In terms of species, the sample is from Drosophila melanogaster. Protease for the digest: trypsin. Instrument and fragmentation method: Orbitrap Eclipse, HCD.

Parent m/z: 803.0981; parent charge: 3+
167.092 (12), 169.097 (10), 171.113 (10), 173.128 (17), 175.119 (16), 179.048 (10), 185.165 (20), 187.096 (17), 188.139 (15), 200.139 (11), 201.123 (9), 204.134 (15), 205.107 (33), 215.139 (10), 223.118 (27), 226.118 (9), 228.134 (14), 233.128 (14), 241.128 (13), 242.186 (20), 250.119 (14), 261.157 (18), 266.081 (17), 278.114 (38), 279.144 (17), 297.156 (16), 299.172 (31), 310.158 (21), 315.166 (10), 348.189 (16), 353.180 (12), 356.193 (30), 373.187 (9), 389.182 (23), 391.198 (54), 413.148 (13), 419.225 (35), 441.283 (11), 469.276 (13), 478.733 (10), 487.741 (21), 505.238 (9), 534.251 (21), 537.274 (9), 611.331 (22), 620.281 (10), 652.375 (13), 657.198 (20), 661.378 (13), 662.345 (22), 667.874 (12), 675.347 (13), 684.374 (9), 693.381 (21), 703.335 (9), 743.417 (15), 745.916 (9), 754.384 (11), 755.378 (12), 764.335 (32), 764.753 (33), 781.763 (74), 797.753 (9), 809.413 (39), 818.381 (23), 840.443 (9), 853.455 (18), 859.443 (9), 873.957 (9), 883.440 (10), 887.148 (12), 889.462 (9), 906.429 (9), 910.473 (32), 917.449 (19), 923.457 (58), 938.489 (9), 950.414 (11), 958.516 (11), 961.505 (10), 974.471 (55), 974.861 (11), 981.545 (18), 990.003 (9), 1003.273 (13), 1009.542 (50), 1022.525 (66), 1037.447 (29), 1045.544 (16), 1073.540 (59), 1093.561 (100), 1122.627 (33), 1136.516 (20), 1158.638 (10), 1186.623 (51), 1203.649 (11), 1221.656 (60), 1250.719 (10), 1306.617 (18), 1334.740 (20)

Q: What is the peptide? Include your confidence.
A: DM(ox)RQTVAVGVIKAVNFKDASGGK
Match confidence: confident
Alternative assignments: -

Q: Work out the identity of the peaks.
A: 204.134 is y2 | 261.157 is y3 | 348.189 is y4 | 419.225 is y5 | 534.251 is y6 | 662.345 is y7 | 809.413 is y8 | 923.457 is y9 | 1022.525 is y10 | 1093.561 is y11 | 1221.656 is y12 | 611.331 is y12++ | 1334.740 is y13 | 667.874 is y13++ | 745.916 is y15++ | 764.753 is y22+++ | 818.381 is b7 | 917.449 is b8 | 974.471 is b9 | 487.741 is b9++ | 1073.540 is b10 | 537.274 is b10++ | 1186.623 is b11 | 693.381 is b13++ | 906.429 is y9-NH3 | 1203.649 is y12-H2O | 754.384 is b7-CH4SO | 853.455 is b8-CH4SO | 910.473 is b9-CH4SO | 478.733 is b9-H2O++ | 1009.542 is b10-CH4SO | 1122.627 is b11-CH4SO | 1250.719 is b12-CH4SO | 684.374 is b13-H2O++ | 1045.544 is a10 | 781.763 is p-CH4SO+++ | 228.134 is internal AVG | 315.166 is internal KDA | 391.198 is internal FKD | 505.238 is internal NFKD